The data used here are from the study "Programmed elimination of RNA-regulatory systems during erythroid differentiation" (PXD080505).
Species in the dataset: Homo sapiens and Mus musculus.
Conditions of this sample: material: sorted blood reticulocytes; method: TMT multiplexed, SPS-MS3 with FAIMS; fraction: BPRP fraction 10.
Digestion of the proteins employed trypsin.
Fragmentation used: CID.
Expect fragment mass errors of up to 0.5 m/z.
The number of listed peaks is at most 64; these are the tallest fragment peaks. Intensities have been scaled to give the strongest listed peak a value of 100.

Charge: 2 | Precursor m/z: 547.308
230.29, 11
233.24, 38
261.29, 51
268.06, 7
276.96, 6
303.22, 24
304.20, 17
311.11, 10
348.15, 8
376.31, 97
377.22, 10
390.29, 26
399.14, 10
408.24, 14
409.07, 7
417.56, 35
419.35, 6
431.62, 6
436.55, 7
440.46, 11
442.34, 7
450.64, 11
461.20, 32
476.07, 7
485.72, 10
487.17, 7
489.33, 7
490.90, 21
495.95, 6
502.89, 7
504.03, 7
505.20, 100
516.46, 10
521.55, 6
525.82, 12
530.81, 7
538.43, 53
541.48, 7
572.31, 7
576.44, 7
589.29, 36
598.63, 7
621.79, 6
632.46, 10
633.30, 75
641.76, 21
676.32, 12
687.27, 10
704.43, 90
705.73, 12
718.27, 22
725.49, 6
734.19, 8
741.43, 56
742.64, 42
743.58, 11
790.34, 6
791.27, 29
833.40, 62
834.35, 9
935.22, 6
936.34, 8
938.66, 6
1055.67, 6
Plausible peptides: {"LFEAQEK[TMT6plex]": "99%"}
Modifications: a TMT 6/10/11-plex tag on K7
Formula: C47[13C]4H81N10[15N]O15
Share of listed intensity explained: 61%
Cleavages seen: 6 of 6
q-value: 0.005
Neutral mass: 1092.601 Da
Residues the ladder does not order: none
Fragment annotation:
230.29, 11 ?
233.24, 38 a2
261.29, 51 b2
268.06, 7 ?
276.96, 6 ?
303.22, 24 ?
304.20, 17 ?
311.11, 10 ?
348.15, 8 ?
376.31, 97 y1
377.22, 10 y1 13C
390.29, 26 b3
399.14, 10 ?
408.24, 14 y5-H2O(2+)
409.07, 7 ?
417.56, 35 y5(2+)
419.35, 6 ?
431.62, 6 ?
436.55, 7 ?
440.46, 11 ?
442.34, 7 ?
450.64, 11 ?
461.20, 32 b4
476.07, 7 ?
485.72, 10 ?
487.17, 7 ?
489.33, 7 ?
490.90, 21 y6(2+)
495.95, 6 ?
502.89, 7 ?
504.03, 7 ?
505.20, 100 y2
516.46, 10 ?
521.55, 6 ?
525.82, 12 ?
530.81, 7 ?
538.43, 53 precursor-H2O(2+)
541.48, 7 ?
572.31, 7 b5-NH3
576.44, 7 ?
589.29, 36 b5
598.63, 7 ?
621.79, 6 ?
632.46, 10 ?
633.30, 75 y3
641.76, 21 ?
676.32, 12 ?
687.27, 10 y4-NH3
704.43, 90 y4
705.73, 12 ?
718.27, 22 b6
725.49, 6 ?
734.19, 8 ?
741.43, 56 ?
742.64, 42 ?
743.58, 11 ?
790.34, 6 ?
791.27, 29 ?
833.40, 62 y5
834.35, 9 y5 13C
935.22, 6 ?
936.34, 8 ?
938.66, 6 ?
1055.67, 6 ?